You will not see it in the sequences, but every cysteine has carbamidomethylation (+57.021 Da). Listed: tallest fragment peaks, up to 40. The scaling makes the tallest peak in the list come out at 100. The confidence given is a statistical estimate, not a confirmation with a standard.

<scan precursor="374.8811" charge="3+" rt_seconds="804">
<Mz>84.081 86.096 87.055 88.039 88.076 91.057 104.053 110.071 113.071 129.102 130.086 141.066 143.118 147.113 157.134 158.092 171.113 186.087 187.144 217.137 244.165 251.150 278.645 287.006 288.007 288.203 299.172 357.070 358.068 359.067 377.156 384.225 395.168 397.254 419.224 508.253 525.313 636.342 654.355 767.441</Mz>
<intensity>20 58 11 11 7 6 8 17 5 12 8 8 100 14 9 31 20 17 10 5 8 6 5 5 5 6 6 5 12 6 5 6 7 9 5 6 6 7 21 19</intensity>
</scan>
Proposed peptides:
  AVNALEQHIK, near certain
Modifications: none | Calculated monoisotopic mass: 1121.6193 Da | Precursor mass error: +1.9 ppm | Share of listed intensity explained: 76% | Cleavages seen: 6 of 9 | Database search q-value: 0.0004 | Precursor neutral mass: 1121.621 Da | Order not shown by the fragments: A1-V2, N3-A4, H8-I9
Marked peaks: {"84.08": "imm. K-NH3", "86.10": "imm. L/I", "87.06": "imm. N", "110.07": "imm. H", "129.10": "y1-H2O", "130.09": "y1-NH3", "143.12": "a2", "147.11": "y1", "158.09": "internal-NA-CO", "171.11": "b2", "186.09": "internal-NA", "251.15": "internal-HI", "299.17": "internal-NAL", "377.16": "internal-EQH-H2O", "384.23": "y6²⁺", "395.17": "internal-EQH", "397.25": "y3", "508.25": "internal-LEQH", "525.31": "y4", "636.34": "y5-H2O", "654.36": "y5", "767.44": "y6"}

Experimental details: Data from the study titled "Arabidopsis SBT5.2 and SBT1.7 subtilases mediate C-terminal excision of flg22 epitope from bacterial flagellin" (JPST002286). The study sought Arabidopsis apoplastic proteases that cleave bacterial flagellin at the C-terminus of the flg22 epitope. Proteins secreted into submerged culture medium were separated by native two-dimensional electrophoresis, active gel pieces were found with a fluorescence-quenching substrate and identified by in-gel digestion proteomics. Flagellin digests made with medium from wild-type and subtilase mutant plants were compared, and the leaf apoplast proteome was compared with the submerged culture medium proteome. Experimental condition: organism: Arabidopsis thaliana; strain: Columbia; material: native 2D gel piece of submerged culture medium; genotype: wild type; medium: B5 liquid medium with 1% sucrose; extract: in-gel Lys-C/trypsin digest. Protein digestion was performed with trypsin. Setup: Q Exactive, HCD.